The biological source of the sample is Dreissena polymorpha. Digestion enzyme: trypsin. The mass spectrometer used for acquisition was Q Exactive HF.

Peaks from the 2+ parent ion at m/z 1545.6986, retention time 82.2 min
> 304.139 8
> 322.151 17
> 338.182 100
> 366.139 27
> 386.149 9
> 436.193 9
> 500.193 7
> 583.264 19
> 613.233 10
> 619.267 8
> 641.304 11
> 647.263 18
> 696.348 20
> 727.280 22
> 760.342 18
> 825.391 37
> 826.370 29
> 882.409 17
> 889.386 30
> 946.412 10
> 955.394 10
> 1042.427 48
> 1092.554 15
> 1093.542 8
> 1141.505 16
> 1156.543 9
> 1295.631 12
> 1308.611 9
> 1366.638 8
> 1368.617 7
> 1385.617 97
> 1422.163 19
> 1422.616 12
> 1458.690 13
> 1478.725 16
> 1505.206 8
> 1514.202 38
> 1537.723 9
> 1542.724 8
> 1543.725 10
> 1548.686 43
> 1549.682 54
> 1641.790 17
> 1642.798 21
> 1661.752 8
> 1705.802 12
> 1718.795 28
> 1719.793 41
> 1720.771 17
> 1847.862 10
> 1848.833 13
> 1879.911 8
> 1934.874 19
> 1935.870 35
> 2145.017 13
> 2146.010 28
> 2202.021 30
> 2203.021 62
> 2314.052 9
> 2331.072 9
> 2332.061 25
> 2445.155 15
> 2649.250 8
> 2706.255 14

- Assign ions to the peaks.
  338.182 y2 +YR, 613.233 y4 +C(cam)D, 727.280 y5 +N, 955.394 y7 +EV, 1042.427 y8 +S, 1141.505 y9 +V, 1385.617 y11 +PF, 1548.686 y12 +Y, 1661.752 y13 +I, 1718.795 y14 +G, 1847.862 y15 +E, 1934.874 y16 +S, 2145.017 y18 +PI, 2202.021 y19 +G, 2331.072 y20 +E, 386.149 b3 +TM(ox)H, 500.193 b5 +GG, 647.263 b6 +F, 760.342 b7 +L, 889.386 b8 +E, 946.412 b9 +G, 1156.543 b11 +PI, 1542.724 b15, 1705.802 b16 +Y, 2314.052 y20-NH3, 322.151 b3-CH4SO, 436.193 b5-CH4SO, 583.264 b6-CH4SO, 696.348 b7-CH4SO, 825.391 b8-CH4SO, 882.409 b9-CH4SO, 1092.554 b11-CH4SO, 1478.725 b15-CH4SO, 1641.790 b16-CH4SO, 1368.617 b25-NH3^2, 619.267 a6, 1543.725 b15+i, 1549.682 y12+i, 1642.798 b16-CH4SO+i, 1719.793 y14+i, 1935.870 y16+i, 2146.010 y18+i, 2203.021 y19+i

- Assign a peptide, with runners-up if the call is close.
  TM(ox)HGGFLEGPISEGIYPFVSEVNC(cam)DYR
How sure: 99%

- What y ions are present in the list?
  y2, y4, y5, y7, y8, y9, y11, y12, y13, y14, y15, y16, y18, y19 and y20.